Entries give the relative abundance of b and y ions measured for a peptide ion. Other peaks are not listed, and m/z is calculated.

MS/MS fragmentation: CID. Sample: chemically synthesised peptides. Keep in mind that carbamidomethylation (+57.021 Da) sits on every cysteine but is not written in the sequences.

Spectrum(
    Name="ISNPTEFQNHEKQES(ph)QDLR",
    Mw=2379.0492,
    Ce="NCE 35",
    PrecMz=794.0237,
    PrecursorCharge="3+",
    mzs=[288.203, 315.166, 349.647, 403.230, 412.219, 478.198, 513.267, 531.289, 542.245, 584.773, 606.766, 642.309, 649.294, 675.296, 698.287, 713.341, 732.317, 777.371, 827.329, 841.892, 869.881, 917.436, 925.391, 934.402, 955.388, 984.926, 989.421, 1031.479, 1033.452, 1046.934, 1083.483, 1090.474, 1103.476, 1133.990, 1168.538, 1297.581],
    intensities=[569, 40, 10, 20, 10, 20, 40, 80, 40, 40, 80, 60, 30, 60, 100, 80, 150, 210, 20, 110, 290, 10, 100, 90, 20, 999, 80, 10, 969, 360, 30, 480, 60, 280, 20, 20],
    assignment=["y2", "b3", "y5(2+)", "y3", "b4", "y7(2+)", "b5", "y4", "y8(2+)", "b10(2+)", "y9(2+)", "b6", "b11(2+)", "y10(2+)", "y5", "b12(2+)", "y11(2+)", "b13(2+)", "y6", "b14(2+)", "y13(2+)", "b8", "b15(2+)", "y14(2+)", "y7", "y15(2+)", "b16(2+)", "b9", "y16(2+)", "b17(2+)", "y8", "y17(2+)", "b18(2+)", "y18(2+)", "b10", "b11"]
)

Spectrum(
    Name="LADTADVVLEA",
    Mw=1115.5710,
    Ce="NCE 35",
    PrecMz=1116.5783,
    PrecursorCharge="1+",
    mzs=[587.267, 686.336, 716.383, 785.404, 817.430, 898.488, 932.457, 1027.531],
    intensities=[30, 240, 10, 549, 10, 559, 20, 999],
    assignment=["b6", "b7", "y7", "b8", "y8", "b9", "y9", "b10"]
)

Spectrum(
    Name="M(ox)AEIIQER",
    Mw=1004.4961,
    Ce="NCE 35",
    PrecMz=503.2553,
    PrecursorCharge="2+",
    mzs=[175.119, 219.080, 273.156, 304.162, 329.698, 348.122, 394.219, 429.738, 432.220, 461.206, 545.304, 574.291, 658.388, 702.349, 787.431, 831.392, 858.468],
    intensities=[60, 470, 30, 220, 40, 589, 20, 40, 579, 519, 999, 210, 949, 100, 719, 50, 90],
    assignment=["y1", "b2", "y4(2+)", "y2", "y5(2+)", "b3", "y6(2+)", "y7(2+)", "y3", "b4", "y4", "b5", "y5", "b6", "y6", "b7", "y7"]
)

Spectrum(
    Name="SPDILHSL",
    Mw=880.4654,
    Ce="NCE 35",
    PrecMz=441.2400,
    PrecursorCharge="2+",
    mzs=[132.102, 185.092, 219.134, 300.119, 332.177, 349.198, 356.193, 375.693, 397.724, 413.203, 469.277, 526.287, 582.361, 663.346, 697.388, 750.378, 794.441],
    intensities=[62, 333, 156, 343, 104, 177, 281, 895, 999, 427, 562, 83, 302, 198, 926, 114, 31],
    assignment=["y1", "b2", "y2", "b3", "b6(2+)", "y6(2+)", "y3", "b7(2+)", "y7(2+)", "b4", "y4", "b5", "y5", "b6", "y6", "b7", "y7"]
)

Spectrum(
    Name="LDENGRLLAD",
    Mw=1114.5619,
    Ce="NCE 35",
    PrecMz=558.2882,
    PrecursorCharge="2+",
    mzs=[205.082, 229.118, 318.166, 343.167, 358.161, 399.709, 431.250, 444.233, 456.251, 472.204, 491.769, 501.746, 529.225, 587.351, 644.373, 685.326, 758.416, 798.410, 887.458, 911.495, 982.532, 1002.485],
    intensities=[200, 100, 50, 20, 50, 60, 60, 130, 180, 160, 999, 170, 210, 30, 110, 100, 140, 170, 180, 679, 50, 40],
    assignment=["y2", "b2", "y3", "b6(2+)", "b3", "b7(2+)", "y4", "y8(2+)", "b8(2+)", "b4", "b9(2+)", "y9(2+)", "b5", "y5", "y6", "b6", "y7", "b7", "y8", "b8", "b9", "y9"]
)

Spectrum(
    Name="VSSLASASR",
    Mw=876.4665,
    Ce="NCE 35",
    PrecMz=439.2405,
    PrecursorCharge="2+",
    mzs=[175.119, 187.108, 210.614, 262.151, 274.140, 333.188, 346.190, 387.224, 389.706, 420.220, 458.261, 491.257, 545.293, 604.341, 616.330, 691.373, 703.362, 778.405],
    intensities=[54, 230, 27, 81, 54, 135, 108, 189, 40, 716, 175, 999, 27, 378, 27, 851, 27, 230],
    assignment=["y1", "b2", "y4(2+)", "y2", "b3", "y3", "y7(2+)", "b4", "y8(2+)", "y4", "b5", "y5", "b6", "y6", "b7", "y7", "b8", "y8"]
)

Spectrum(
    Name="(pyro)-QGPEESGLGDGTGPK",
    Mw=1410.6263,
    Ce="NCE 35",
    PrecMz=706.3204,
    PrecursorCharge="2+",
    mzs=[244.166, 266.114, 301.187, 395.156, 402.235, 444.725, 459.256, 524.199, 573.767, 574.283, 611.231, 622.294, 631.305, 668.252, 744.389, 781.336, 801.410, 838.358, 888.442, 953.385, 1010.406, 1017.485, 1111.454, 1168.475, 1265.528],
    intensities=[20, 20, 120, 150, 40, 10, 190, 340, 20, 140, 200, 90, 999, 220, 130, 549, 370, 130, 729, 60, 20, 120, 110, 20, 60],
    assignment=["y2", "b3", "y3", "b4", "y4", "y10(2+)", "y5", "b5", "y12(2+)", "y6", "b6", "y13(2+)", "y7", "b7", "y8", "b8", "y9", "b9", "y10", "b10", "b11", "y11", "b12", "b13", "b14"]
)

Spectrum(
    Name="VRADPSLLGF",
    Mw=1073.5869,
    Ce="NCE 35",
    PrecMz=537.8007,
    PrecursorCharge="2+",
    mzs=[166.086, 223.108, 256.177, 313.666, 336.192, 370.208, 426.751, 442.241, 449.276, 455.261, 626.326, 633.361, 739.410, 819.425, 852.494, 909.515],
    intensities=[180, 490, 10, 10, 310, 60, 679, 170, 40, 949, 50, 100, 719, 10, 999, 410],
    assignment=["y1", "y2", "b2", "b6(2+)", "y3", "b7(2+)", "b8(2+)", "b4", "y4", "b9(2+)", "b6", "y6", "b7", "y8", "b8", "b9"]
)

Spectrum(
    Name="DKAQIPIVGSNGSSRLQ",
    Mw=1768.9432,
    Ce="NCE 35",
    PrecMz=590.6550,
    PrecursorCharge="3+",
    mzs=[244.129, 260.160, 315.166, 327.184, 381.199, 383.727, 416.262, 424.715, 433.261, 443.225, 453.225, 461.771, 502.760, 503.294, 505.287, 556.309, 559.302, 562.309, 607.828, 634.336, 647.347, 653.362, 664.370, 677.852, 728.399, 755.902, 761.390, 763.918, 766.446, 812.444, 848.422, 865.514, 905.444, 922.536, 1004.512, 1009.568],
    intensities=[20, 80, 10, 50, 40, 50, 100, 70, 200, 50, 160, 110, 60, 280, 100, 729, 30, 250, 729, 120, 360, 40, 110, 80, 20, 430, 100, 50, 270, 999, 40, 230, 140, 50, 20, 40],
    assignment=["b2", "y2", "b3", "b6(2+)", "y7(2+)", "b7(2+)", "y3", "y8(2+)", "b8(2+)", "b4", "y9(2+)", "b9(2+)", "y10(2+)", "y4", "b10(2+)", "b5", "y11(2+)", "b11(2+)", "y12(2+)", "b13(2+)", "y6", "b6", "y13(2+)", "b14(2+)", "y14(2+)", "b15(2+)", "y7", "y15(2+)", "b7", "b16(2+)", "y8", "b8", "y9", "b9", "y10", "b10"]
)

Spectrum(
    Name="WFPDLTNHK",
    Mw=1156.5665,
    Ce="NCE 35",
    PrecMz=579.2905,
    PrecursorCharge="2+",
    mzs=[306.677, 334.155, 398.215, 412.717, 486.251, 499.262, 612.346, 727.373, 824.426],
    intensities=[30, 230, 10, 250, 30, 20, 30, 20, 999],
    assignment=["y5(2+)", "b2", "y3", "y7(2+)", "y8(2+)", "y4", "y5", "y6", "y7"]
)

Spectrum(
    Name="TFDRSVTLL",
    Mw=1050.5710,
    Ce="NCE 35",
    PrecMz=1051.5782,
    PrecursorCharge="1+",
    mzs=[364.150, 520.251, 607.283, 688.435, 706.352, 803.462, 807.400, 920.484, 950.531],
    intensities=[20, 130, 50, 999, 50, 40, 80, 300, 40],
    assignment=["b3", "b4", "b5", "y6", "b6", "y7", "b7", "b8", "y8"]
)